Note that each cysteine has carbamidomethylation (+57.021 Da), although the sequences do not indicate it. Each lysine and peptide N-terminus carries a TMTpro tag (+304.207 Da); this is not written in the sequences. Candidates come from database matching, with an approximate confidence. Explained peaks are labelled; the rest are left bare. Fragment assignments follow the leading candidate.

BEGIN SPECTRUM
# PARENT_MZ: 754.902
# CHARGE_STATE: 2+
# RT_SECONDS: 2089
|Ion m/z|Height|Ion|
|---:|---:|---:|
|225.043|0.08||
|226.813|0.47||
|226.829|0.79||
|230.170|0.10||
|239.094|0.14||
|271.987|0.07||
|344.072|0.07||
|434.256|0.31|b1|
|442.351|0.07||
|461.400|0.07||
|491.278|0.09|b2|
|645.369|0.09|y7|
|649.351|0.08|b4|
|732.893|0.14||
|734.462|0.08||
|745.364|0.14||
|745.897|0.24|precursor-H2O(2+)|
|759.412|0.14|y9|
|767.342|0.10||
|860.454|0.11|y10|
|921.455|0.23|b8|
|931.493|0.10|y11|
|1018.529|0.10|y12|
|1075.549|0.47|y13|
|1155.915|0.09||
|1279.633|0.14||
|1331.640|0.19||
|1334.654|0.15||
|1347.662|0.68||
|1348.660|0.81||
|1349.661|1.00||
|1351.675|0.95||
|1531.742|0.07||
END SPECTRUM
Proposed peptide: EGSATGGGVGTVGR 99%
PTMs: only the fixed ones
Calculated monoisotopic mass: 1507.7915 Da
Share of listed intensity explained: 23%
Cleavages seen: 7 of 13
Source protein: AgmX/PglI C-terminal domain-containing protein (Bd1476, Q6MMZ3)
Species: Bdellovibrio bacteriovorus

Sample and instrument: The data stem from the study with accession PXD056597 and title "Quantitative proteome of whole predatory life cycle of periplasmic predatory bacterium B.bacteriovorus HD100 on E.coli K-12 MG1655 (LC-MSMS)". Biological source: Bdellovibrio bacteriovorus HD100. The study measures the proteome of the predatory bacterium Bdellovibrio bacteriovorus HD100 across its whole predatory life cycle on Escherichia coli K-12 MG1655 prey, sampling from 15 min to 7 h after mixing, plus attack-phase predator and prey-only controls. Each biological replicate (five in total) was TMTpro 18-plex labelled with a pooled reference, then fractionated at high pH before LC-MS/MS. Conditions of this sample: strain: HD100 and K-12 MG1655; material: cell pellet; genotype: wild type; medium: Ca/HEPES buffer. The proteins had been digested by trypsin. These spectra were measured on Orbitrap Fusion Lumos.